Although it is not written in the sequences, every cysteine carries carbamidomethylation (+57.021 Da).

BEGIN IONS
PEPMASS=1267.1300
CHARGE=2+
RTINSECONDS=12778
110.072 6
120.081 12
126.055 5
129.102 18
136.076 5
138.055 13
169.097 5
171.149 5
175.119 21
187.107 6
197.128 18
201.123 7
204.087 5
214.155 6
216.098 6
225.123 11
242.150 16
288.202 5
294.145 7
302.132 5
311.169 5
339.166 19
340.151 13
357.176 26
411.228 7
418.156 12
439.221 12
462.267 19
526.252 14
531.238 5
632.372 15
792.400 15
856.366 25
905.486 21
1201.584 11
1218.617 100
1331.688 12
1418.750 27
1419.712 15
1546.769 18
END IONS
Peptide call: QLDVSSN[+0.9840]ELQSLPSELCGLSSLR
P(correct): 0.80
Other contenders: QLDVSSNELQSLPSELCGLSSLR as its M+1 isotope (confidence 0.10); QLDVSSNELQ[+0.9840]SLPSELCGLSSLR (confidence 0.05)
From protein: Leucine-rich repeat and calponin homology domain-containing protein 4 (LRCH4, O75427); Location: 163-185; Protein's organism: Homo sapiens
Fragment ions, taking the likeliest candidate: 169.097 VS-H2O internal; 175.119 y1; 187.107 VS internal; 201.123 SL internal; 214.155 a2; 216.098 QS internal; 225.123 b2-NH3; 242.150 b2; 288.202 y2; 302.132 DVS internal; 339.166 b3-H2O; 340.151 b3-NH3; 357.176 b3; 439.221 b4-NH3; 462.267 y4; 526.252 b5-NH3; 632.372 y6; 792.400 y7; 856.366 b8-H2O; 905.486 y8; 1201.584 y11-NH3; 1218.617 y11; 1331.688 y12; 1546.769 y14

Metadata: The origin of the sample is Homo sapiens. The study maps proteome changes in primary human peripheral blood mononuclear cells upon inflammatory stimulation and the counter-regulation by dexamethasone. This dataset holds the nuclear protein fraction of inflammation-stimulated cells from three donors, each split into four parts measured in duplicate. Recorded for this sample: material: peripheral blood mononuclear cells; treatment: inflammatory stimulation; extract: nuclear proteins; method: Q Exactive LC-MS/MS. The proteins underwent trypsin digestion. Spectra were acquired by HCD fragmentation.